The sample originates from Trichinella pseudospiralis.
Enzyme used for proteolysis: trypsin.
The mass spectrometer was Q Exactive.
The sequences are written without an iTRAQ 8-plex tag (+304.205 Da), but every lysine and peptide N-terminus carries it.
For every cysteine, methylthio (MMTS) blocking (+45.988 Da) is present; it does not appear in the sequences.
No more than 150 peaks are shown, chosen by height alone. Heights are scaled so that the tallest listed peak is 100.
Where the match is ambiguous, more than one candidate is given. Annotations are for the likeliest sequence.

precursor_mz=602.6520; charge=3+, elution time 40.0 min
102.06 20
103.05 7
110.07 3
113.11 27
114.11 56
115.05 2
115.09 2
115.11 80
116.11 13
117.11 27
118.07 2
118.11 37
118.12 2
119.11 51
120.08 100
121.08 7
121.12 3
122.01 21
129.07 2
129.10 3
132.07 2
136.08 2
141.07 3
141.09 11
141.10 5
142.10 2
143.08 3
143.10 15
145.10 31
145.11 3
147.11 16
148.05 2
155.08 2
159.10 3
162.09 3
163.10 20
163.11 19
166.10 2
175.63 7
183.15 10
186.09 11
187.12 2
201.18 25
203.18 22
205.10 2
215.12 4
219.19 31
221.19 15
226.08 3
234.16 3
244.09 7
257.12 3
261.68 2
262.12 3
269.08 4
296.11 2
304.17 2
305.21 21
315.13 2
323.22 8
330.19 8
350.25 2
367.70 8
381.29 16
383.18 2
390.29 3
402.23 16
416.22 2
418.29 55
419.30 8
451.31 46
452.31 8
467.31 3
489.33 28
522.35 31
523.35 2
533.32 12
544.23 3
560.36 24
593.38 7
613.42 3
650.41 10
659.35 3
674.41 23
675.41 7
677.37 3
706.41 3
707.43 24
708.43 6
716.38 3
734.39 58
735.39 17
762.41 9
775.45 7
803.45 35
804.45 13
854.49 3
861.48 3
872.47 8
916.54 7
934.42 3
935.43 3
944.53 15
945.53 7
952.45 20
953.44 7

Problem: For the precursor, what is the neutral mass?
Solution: It is 1804.934 Da, since (m/z − 1.00728) × 3 gives that value.

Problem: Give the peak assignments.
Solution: 102.06: E immonium | 113.11: tag reporter | 114.11: tag reporter | 115.11: tag reporter | 116.11: tag reporter | 117.11: tag reporter | 118.11: tag reporter | 118.12: tag reporter | 119.11: tag reporter | 121.12: tag reporter | 186.09: int GGA | 257.12: int AAN | 261.68: y2++ | 262.12: int FGG | 305.21: cleaved tag | 315.13: int ANE | 390.29: a1 | 418.29: b1 | 419.30: b1 13C | 451.31: y1 | 452.31: y1 13C | 489.33: b2 | 522.35: y2 | 523.35: y2 13C | 560.36: b3 | 593.38: y3 | 650.41: y4 | 674.41: b4 | 675.41: b4 13C | 707.43: y5 | 708.43: y5 13C | 775.45: a5 | 803.45: b5 | 804.45: b5 13C | 854.49: y6 | 934.42: b6-H2O | 935.43: b6-H2O 13C | 952.45: b6

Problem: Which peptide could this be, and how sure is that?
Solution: IAANECFGGAAK
Reliability: confident

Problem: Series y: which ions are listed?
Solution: y1, y2, y3, y4, y5 and y6.

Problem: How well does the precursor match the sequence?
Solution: Compared with the calculated m/z (602.6548), the error amounts to -4.6 ppm.